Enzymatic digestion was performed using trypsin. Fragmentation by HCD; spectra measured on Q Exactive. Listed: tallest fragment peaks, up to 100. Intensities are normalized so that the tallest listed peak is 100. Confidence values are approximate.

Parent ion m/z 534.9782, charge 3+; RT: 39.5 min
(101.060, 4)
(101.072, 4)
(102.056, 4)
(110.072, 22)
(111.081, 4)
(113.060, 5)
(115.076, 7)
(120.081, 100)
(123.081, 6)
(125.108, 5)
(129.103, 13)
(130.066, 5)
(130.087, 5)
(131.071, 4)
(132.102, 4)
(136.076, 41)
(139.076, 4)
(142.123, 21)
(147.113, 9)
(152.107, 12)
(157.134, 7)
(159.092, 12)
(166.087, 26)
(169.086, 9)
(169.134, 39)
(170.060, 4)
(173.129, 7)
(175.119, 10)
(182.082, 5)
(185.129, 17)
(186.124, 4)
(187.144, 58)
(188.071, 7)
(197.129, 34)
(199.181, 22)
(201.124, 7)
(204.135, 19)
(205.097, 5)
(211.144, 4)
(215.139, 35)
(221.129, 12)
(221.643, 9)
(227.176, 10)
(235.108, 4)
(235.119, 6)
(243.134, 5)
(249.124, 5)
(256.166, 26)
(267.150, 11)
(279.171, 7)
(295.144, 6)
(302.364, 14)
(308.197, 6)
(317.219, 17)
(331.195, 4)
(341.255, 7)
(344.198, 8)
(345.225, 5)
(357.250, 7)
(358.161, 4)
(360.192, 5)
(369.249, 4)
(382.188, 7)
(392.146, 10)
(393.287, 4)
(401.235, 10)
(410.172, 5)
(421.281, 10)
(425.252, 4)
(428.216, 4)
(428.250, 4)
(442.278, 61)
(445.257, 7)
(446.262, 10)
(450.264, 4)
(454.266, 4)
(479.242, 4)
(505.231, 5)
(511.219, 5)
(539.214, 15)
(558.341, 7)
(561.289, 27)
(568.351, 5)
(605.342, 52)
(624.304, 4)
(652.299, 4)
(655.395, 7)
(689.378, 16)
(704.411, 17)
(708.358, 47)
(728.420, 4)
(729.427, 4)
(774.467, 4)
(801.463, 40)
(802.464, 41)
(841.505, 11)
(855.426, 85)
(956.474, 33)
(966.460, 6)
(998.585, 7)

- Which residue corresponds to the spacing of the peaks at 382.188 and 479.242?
  Observed 97.054, residue mass 97.053, matched to proline (P).

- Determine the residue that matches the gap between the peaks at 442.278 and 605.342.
  The step is 163.064; tyrosine (Y) has residue mass 163.063 and matches it.

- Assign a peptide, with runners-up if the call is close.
  FPHPPLLPVYPVAR
Conf.: near certain, 99%

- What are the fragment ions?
  immonium H (110.07); immonium F (120.08); immonium Y (136.08); y1 (175.12); y4++ (221.64); internal PPL (308.20); y6-NH3++ (344.20); y3 (345.23); internal PVY (360.19); b3 (382.19); y7++ (401.24); internal PPLL (421.28); y4-NH3 (425.25); y4 (442.28); internal HPPL (445.26); b8++ (450.26); b4 (479.24); y5 (605.34); internal PHPPLL (655.40); b6 (689.38); y6 (704.41); a7 (774.47); y7 (801.46); b7 (802.46); b9 (998.59)

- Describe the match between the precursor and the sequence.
  By calculation the m/z is 534.9767, which means an error of +2.8 ppm.

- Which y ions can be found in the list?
  y1, y3, y4, y5, y6 and y7.